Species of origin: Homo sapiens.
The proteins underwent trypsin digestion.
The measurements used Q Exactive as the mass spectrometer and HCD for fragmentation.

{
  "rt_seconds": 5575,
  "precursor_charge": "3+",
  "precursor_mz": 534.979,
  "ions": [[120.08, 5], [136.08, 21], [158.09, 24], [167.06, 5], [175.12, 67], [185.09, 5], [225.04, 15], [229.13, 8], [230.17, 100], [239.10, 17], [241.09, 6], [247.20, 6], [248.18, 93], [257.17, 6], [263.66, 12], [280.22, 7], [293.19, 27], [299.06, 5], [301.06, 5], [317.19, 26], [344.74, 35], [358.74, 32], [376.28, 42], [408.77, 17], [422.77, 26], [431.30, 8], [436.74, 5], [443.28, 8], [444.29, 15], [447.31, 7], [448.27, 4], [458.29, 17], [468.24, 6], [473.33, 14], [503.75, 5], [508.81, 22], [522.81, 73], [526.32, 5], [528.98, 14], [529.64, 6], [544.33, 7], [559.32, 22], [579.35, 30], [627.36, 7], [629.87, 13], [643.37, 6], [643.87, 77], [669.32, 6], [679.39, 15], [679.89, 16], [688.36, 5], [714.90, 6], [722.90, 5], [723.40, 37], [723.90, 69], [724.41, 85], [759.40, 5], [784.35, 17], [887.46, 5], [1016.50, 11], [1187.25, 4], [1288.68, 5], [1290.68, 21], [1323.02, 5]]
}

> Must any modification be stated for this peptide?
Yes, it has a TMT 6/10/11-plex tag on the N-terminus and a TMT 6/10/11-plex tag on K1.

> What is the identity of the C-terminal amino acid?
That is arginine (R).

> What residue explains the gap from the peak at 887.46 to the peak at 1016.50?
With a residue mass of 129.04, glutamate (E) matches the gap of 129.04.

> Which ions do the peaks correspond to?
y1 +R = 175.12 | y3 +AA = 317.19 | y5 +LE = 559.32 | y6 +E = 688.36 | y7 +A = 759.40 | y8 +Q = 887.46 | y9 +E = 1016.50 | b2++ +[TMT6plex]-K[TMT6plex]E = 358.74 | b3++ +Q = 422.77 | b4++ +A = 458.29 | b5++ +E = 522.81 | b6++ +L = 579.35 | b7++ +E = 643.87 | b8++ +A = 679.39 | y1-NH3 = 158.09 | y2-NH3 = 229.13 | parent-H2O+++ = 528.98 | whole tag = 230.17 | b8++ M+1 = 679.89

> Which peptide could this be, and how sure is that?
[TMT6plex]-K[TMT6plex]EQAELEAAR
Match confidence: 0.99
Other contenders: n/a

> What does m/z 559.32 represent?
m/z 559.32 is y5: the last 5 residues (LEAAR), charge 1+.

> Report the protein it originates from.
Plectin (PLEC, Q15149), residues 2099 to 2108.